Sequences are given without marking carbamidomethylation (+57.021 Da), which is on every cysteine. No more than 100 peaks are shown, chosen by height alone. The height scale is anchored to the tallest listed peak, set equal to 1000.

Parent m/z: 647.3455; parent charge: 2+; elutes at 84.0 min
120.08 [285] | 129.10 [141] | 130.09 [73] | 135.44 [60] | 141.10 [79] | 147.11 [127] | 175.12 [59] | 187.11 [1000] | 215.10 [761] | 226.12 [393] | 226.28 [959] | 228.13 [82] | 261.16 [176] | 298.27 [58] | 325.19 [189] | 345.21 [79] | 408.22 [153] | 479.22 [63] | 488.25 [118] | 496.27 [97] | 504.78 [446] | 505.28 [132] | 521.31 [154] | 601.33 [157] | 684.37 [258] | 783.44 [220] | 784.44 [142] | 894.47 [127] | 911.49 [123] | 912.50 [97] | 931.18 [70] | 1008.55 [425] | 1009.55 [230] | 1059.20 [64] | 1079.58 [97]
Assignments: 147.11: y1; 261.16: y2; 408.22: y3; 521.31: y4; 684.37: y5; 783.44: y6; 911.49: y7; 1008.55: y8; 504.78: y8++; 1079.58: y9; 215.10: b2; 129.10: y1-H2O; 130.09: y1-NH3; 894.47: y7-NH3; 496.27: y8-NH3++; 187.11: a2; 226.12: int. PQ; 228.13: int. QV; 325.19: int. PQV; 488.25: int. PQVY; 601.33: int. PQVYL; 120.08: Imm-F; 505.28: y8++ M+1; 784.44: y6 M+1; 912.50: y7 M+1; 1009.55: y8 M+1
ID: DVAPQVYLFNK - 99%
PTMs: none | Monoisotopic mass: 1292.6765 Da | Matched intensity: 81% | Cleavages seen: 9 of 10 | From protein: Suppressor of forked domain-containing protein (CHLRE_12g506050v5, A0A2K3D2X4) | Protein positions: 629-639 | Protein's organism: Chlamydomonas reinhardtii | Precursor neutral mass: 1292.676 Da

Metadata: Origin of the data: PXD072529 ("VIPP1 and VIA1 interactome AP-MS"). Species in the dataset: Synechocystis sp. PCC 6803 and Chlamydomonas reinhardtii. Conditions of this sample: extract: co-immunoprecipitation eluate, in-gel trypsin digest. Protein cleavage by trypsin. Peptides were fragmented with HCD.